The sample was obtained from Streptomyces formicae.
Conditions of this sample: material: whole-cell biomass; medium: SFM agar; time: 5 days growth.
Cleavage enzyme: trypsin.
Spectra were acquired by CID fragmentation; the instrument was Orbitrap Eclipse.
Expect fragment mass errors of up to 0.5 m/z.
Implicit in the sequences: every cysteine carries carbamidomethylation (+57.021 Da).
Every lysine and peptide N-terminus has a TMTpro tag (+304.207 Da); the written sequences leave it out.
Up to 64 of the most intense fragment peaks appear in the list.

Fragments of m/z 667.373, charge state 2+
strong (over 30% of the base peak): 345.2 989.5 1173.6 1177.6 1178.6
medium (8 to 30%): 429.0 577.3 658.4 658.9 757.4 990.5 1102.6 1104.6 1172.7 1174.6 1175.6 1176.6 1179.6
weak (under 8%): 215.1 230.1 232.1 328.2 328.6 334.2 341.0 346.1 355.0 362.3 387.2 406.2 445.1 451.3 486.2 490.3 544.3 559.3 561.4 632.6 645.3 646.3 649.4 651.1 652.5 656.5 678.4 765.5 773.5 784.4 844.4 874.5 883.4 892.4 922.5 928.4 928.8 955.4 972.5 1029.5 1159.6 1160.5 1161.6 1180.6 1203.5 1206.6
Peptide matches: {"GQSPVTDIGR": "confident"}
Modified residues: only the fixed ones
Matched intensity: 43%
Source protein: Putative acyl-[acyl-carrier-protein] desaturase DesA1 (KY5_7076c, A0A291QKU2)
Taxon: Streptomyces formicae
Stretches of unproven order: P4-V5
Annotation: b7 989.5, y3 345.2, b3 577.3, precursor-H2O++ 658.4, b7 13C 990.5, y7 757.4, b8 1102.6, b2 490.3, y8 844.4, b5 773.5, b9 1159.6, b6 874.5, b1 362.3, y3-NH3 328.2, b9 13C 1160.5, b3-H2O 559.3, y5-NH3 544.3, y2 232.1, y5 561.4, a1 334.2